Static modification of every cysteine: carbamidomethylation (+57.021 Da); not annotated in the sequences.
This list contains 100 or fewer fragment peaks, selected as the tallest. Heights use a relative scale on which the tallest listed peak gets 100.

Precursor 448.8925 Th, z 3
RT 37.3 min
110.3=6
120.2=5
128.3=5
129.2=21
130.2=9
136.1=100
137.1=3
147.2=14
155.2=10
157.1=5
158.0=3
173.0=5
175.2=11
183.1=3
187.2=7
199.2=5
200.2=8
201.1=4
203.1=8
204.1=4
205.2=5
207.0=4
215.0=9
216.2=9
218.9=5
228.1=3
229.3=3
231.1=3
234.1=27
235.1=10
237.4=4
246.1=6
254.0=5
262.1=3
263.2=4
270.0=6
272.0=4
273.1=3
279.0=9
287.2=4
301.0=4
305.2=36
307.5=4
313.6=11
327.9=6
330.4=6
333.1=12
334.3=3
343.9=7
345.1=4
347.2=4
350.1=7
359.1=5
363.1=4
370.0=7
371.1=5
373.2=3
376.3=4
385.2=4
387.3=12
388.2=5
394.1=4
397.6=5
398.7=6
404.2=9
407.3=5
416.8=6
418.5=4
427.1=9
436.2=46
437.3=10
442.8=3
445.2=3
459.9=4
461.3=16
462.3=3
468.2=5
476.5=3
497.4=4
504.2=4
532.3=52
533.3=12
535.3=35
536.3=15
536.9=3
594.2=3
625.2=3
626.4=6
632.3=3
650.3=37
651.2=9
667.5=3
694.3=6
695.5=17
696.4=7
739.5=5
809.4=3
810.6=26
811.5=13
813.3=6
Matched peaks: 129.2 y1-H2O, 136.1 imm(Y), 147.2 y1, 200.2 b2, 234.1 y2, 287.2 y3-H2O, 305.2 y3, 347.2 b3, 387.3 b4-NH3, 404.2 b4, 436.2 y4, 437.3 y4 iso1, 461.3 b5, 462.3 b5 iso1, 532.3 b6, 533.3 b6 iso1, 535.3 y5, 536.3 y5 iso1, 650.3 y6, 651.2 y6 iso1, 695.5 b7, 696.4 b7 iso1, 810.6 b8, 811.5 b8 iso1, 813.3 y7
Match: KAFGGAYDVMASK
Certainty: near certain
Other possibilities: none close
Mass error: +1.0 ppm | Bonds covered: 11 of 12 | Residues the ladder does not order: K1-A2

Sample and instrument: Source organism: Methylorubrum extorquens PA1. Recorded for this sample: strain: PA1; material: bacterial cells. The proteins underwent trypsin digestion. Instrument: Orbitrap Fusion (fragmentation by HCD). Low-resolution MS/MS; allow 0.5 m/z on fragment masses.